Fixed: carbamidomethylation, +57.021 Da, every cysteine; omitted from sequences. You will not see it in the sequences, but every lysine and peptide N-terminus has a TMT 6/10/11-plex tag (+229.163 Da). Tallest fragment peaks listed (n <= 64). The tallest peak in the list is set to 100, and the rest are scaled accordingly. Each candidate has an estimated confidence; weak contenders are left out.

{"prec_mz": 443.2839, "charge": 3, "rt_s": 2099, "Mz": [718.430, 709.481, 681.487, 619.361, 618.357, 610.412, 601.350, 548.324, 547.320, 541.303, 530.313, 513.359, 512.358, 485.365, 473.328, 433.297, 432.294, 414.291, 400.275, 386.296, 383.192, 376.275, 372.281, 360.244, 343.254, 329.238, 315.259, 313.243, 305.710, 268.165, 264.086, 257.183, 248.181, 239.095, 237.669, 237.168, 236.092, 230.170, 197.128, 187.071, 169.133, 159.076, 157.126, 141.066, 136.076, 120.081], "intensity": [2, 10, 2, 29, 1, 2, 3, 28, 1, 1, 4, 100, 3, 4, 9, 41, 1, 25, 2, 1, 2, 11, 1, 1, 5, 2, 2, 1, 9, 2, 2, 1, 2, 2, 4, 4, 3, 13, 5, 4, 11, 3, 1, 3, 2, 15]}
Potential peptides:
- IAVPVADGK	firm
Modified residues: only the fixed ones | Elemental formula: C55[13C]8H108N12[15N]2O16 | Theoretical neutral mass: 1326.8277 Da | Precursor error: +1.6 ppm | Share of listed intensity explained: 81% | Backbone bonds with an ion: 8 of 8 | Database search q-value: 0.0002 | Protein's organism: Oceanidesulfovibrio marinus | Residues the ladder does not order: none
Ions assigned: 159.08 [int(AD-CO)], 169.13 [int(VP-CO)], 187.07 [int(AD)], 197.13 [int(VP)], 230.17 [cleaved tag], 268.17 [int(AVP)], 315.26 [a1], 343.25 [b1], 376.28 [y1], 383.19 [int(PVAD)], 386.30 [a2], 414.29 [b2], 433.30 [y2], 485.37 [a3], 513.36 [b3], 530.31 [y3-H2O], 548.32 [y3], 601.35 [y4-H2O], 610.41 [b4], 619.36 [y4], 681.49 [a5], 709.48 [b5], 718.43 [y5]

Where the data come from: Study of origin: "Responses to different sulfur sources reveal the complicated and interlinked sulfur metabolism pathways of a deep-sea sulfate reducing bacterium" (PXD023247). This sample is of Oceanidesulfovibrio marinus origin. Conditions of this sample: run type: fraction series; strain: CS1; material: cells. Cleavage enzyme: trypsin. These are HCD spectra acquired on Q Exactive Plus.